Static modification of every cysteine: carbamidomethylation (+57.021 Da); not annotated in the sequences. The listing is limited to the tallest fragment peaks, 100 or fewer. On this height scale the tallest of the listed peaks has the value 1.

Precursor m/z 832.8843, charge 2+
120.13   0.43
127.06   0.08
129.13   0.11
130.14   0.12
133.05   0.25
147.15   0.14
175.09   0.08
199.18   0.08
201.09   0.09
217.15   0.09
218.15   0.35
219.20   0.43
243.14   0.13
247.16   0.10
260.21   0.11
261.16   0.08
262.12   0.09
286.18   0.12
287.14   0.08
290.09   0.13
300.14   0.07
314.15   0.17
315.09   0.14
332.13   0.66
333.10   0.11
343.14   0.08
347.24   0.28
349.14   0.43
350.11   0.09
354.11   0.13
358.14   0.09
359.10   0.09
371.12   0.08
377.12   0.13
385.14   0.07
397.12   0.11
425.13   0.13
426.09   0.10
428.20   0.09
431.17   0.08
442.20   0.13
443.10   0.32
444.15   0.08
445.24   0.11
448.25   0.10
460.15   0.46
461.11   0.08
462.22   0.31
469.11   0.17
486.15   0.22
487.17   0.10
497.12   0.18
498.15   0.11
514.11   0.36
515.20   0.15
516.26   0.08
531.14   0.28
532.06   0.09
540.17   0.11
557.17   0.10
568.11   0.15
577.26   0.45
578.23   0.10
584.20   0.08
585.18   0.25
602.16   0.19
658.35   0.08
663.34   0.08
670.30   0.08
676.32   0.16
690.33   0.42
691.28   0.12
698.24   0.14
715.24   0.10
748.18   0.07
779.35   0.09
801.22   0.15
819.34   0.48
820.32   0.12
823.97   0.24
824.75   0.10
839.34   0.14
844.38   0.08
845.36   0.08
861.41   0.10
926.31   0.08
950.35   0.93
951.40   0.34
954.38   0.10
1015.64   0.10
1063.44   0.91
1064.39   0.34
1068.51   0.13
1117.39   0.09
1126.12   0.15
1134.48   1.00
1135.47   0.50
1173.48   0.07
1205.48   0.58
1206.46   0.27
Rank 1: CGNQAALMELDDSLK
Conf.: confident
Modifications: only the fixed ones
Elemental formula: C67H113N19O26S2
Monoisotopic mass: 1663.7546 Da
Error: -0.3 ppm
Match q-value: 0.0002
Neutral mass: 1663.754 Da
Annotation: 129.13 -> y1-H2O | 133.05 -> a1 | 147.15 -> y1 | 218.15 -> b2 | 243.14 -> y2-NH3 | 260.21 -> y2 | 314.15 -> b3-H2O | 332.13 -> b3 | 347.24 -> y3 | 442.20 -> b4-H2O | 443.10 -> b4-NH3 | 444.15 -> b4-NH3 13C | 460.15 -> b4 | 461.11 -> b4 13C | 462.22 -> y4 | 514.11 -> b5-NH3 | 515.20 -> b5-NH3 13C | 531.14 -> b5 | 532.06 -> b5 13C | 577.26 -> y5 | 578.23 -> y5 13C | 584.20 -> b6-H2O | 585.18 -> b6-NH3 | 602.16 -> b6 | 658.35 -> y12-H2O++ | 690.33 -> y6 | 691.28 -> y6 13C | 698.24 -> b7-NH3 | 715.24 -> b7 | 819.34 -> y7 | 820.32 -> y7 13C | 823.97 -> prec-H2O++ | 950.35 -> y8 | 951.40 -> y8 13C | 1063.44 -> y9 | 1064.39 -> y9 13C | 1134.48 -> y10 | 1135.47 -> y10 13C | 1205.48 -> y11 | 1206.46 -> y11 13C

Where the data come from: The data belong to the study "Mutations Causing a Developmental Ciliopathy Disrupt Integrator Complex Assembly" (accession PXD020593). The study's record names Drosophila melanogaster and Homo sapiens. Nuclear extracts, anti-FLAG agarose immunoprecipitation, S-Trap digestion with trypsin; nanoLC-MS/MS on C18 PepMap column, Orbitrap Fusion, positive mode top-speed DDA with ion-trap CID MS/MS, label free. Protease for the digest: trypsin. The peptides were measured on Orbitrap Fusion. Low-resolution MS/MS; allow 0.5 m/z on fragment masses.